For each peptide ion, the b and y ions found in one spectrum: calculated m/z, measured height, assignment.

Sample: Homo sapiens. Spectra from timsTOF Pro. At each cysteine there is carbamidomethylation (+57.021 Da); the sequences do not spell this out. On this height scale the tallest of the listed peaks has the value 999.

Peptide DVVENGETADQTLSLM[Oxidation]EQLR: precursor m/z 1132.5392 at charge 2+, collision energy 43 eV
(443.214 490)(b4) (545.304 518)(y4) (557.257 472)(b5) (614.278 963)(b6) (692.340 554)(y5)
(892.456 191)(y7) (1005.540 999)(y8)

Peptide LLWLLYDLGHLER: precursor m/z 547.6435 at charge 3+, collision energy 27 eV
(306.167 958)(y5^2+) (413.255 717)(b3) (417.246 606)(y3) (420.222 834)(y7^2+) (501.754 558)(y8^2+)
(554.305 282)(y4) (558.296 558)(y9^2+) (611.326 565)(y5) (707.878 999)(y11^2+) (724.410 179)(y6)
(764.420 400)(y12^2+) (839.437 76)(y7) (1002.500 138)(y8) (1115.584 710)(y9)

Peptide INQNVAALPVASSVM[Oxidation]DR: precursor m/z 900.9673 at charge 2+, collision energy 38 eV
(437.181 655)(y3) (569.304 999)(b5) (640.341 647)(b6) (710.314 688)(y6) (711.378 950)(b7)
(781.351 90)(y7) (824.462 794)(b8) (977.472 74)(y9) (1161.593 720)(y11) (1232.630 450)(y12)

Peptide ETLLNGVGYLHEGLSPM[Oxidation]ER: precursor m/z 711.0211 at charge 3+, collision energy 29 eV
(231.098 773)(b2) (344.182 246)(b3) (457.266 906)(b4) (536.248 999)(y9^2+) (548.250 346)(y4)
(592.790 433)(y10^2+) (599.317 526)(b11^2+) (635.282 606)(y5) (674.322 486)(y11^2+) (692.349 353)(b13^2+)
(702.832 799)(y12^2+) (752.367 679)(y13^2+) (780.877 673)(y14^2+) (805.387 440)(y7) (837.899 859)(y15^2+)
(894.441 586)(y16^2+) (934.430 453)(y8) (950.983 466)(y17^2+) (1001.507 413)(y18^2+) (1071.489 226)(y9)

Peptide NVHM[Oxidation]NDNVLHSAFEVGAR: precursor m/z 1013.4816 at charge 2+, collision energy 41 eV
(531.289 999)(y5) (678.357 546)(y6) (940.394 671)(b8) (973.485 359)(y9) (1190.537 874)(b10)

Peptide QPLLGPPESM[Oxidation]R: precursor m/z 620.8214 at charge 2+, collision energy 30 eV
(339.203 999)(b3) (409.186 577)(y3) (452.287 440)(b4) (509.308 375)(b5) (635.282 315)(y5)
(732.334 684)(y6) (789.356 874)(y7) (832.456 678)(b8) (902.440 380)(y8) (1015.524 428)(y9)

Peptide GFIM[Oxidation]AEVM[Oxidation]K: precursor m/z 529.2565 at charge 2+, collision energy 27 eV
(318.181 618)(b3) (393.217 756)(y3) (465.217 309)(b4) (522.259 662)(y4) (536.254 441)(b5)
(593.296 751)(y5) (740.332 999)(y6) (764.365 320)(b7) (853.416 386)(y7) (911.400 155)(b8)

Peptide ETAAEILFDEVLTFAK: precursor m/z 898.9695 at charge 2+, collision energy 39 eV
(302.135 401)(b3) (365.218 580)(y3) (373.172 500)(b4) (502.214 865)(b5) (615.298 437)(b6)
(678.419 553)(y6) (728.383 651)(b7) (875.451 80)(b8) (922.488 999)(y8) (1069.556 330)(y9)
(1182.641 598)(y10) (1295.725 232)(y11)